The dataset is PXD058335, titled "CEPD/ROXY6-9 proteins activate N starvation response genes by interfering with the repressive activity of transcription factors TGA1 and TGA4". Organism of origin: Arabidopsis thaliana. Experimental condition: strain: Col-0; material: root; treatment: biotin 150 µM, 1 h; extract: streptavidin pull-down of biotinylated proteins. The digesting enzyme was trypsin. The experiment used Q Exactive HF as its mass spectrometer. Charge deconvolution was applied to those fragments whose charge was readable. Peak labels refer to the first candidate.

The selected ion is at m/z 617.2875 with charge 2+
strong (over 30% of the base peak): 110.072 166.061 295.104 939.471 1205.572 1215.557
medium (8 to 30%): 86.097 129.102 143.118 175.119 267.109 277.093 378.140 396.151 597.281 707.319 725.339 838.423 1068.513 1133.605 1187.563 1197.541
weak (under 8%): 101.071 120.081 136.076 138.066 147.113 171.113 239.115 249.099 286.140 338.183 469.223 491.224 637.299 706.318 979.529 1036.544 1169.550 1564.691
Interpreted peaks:
y(1)	175.119
y(2)	338.183
y(3)	469.223
y(4)	597.281
y(5)	725.339
y(6)	838.423
y(7)	939.471
y(8)	1068.513
b(1)	166.061
b(2)	295.104
b(3)	396.151
b(5)	637.299
b(2)-H2O	277.093
b(3)-H2O	378.140
b(4)-H2O	491.224
a(1)	138.066
a(2)	267.109
imm. L/I	86.097
imm. Q	101.071
imm. H	110.072
imm. Y	136.076
Candidates:
1) [Formyl]-HETLQQMYR | 90%
Formula: C52H80N16O17S
Theoretical neutral mass: 1232.5608 Da
Precursor mass error: -0.3 ppm
Order not fixed by the main ion series: none